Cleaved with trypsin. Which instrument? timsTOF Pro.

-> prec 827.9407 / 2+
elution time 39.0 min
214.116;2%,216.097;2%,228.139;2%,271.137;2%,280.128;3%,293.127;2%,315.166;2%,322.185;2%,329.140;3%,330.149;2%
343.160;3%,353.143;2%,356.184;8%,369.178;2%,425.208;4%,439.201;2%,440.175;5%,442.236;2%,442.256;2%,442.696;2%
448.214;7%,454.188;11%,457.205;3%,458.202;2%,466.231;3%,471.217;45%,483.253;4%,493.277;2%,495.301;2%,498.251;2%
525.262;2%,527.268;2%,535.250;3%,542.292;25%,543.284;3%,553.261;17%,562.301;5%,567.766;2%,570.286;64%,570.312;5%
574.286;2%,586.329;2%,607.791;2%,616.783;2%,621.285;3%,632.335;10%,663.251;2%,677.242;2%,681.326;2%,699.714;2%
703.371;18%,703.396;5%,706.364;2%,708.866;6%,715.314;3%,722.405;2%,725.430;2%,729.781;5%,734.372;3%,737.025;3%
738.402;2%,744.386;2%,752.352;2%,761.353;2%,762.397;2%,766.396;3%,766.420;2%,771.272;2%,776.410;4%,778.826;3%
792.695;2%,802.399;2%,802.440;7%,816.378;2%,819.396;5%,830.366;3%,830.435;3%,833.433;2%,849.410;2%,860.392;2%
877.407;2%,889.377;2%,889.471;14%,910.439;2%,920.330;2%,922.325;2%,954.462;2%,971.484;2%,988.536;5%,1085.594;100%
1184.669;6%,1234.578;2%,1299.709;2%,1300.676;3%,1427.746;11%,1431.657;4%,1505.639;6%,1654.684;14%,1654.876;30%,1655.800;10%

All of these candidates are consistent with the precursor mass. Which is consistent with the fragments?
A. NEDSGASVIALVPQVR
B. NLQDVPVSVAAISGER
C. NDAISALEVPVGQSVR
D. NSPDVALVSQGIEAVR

B: NLQDVPVSVAAISGER. In terms of matched b and y ions, the counts are 0 for A, 11 for B, 0 for C and 0 for D.

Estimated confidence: 99%
Fragment matches: {"int QDV": 343.16, "y4": 448.21, "b4-NH3": 454.19, "b4": 471.22, "a5": 542.29, "y5-H2O": 543.28, "b5-NH3": 553.26, "b5": 570.29, "y6": 632.34, "y7": 703.37, "y15-NH3^2+": 762.40, "y8": 802.44, "y9": 889.47, "y10": 988.54, "y11": 1085.59, "y12": 1184.67, "y14": 1427.75, "precursor": 1654.88}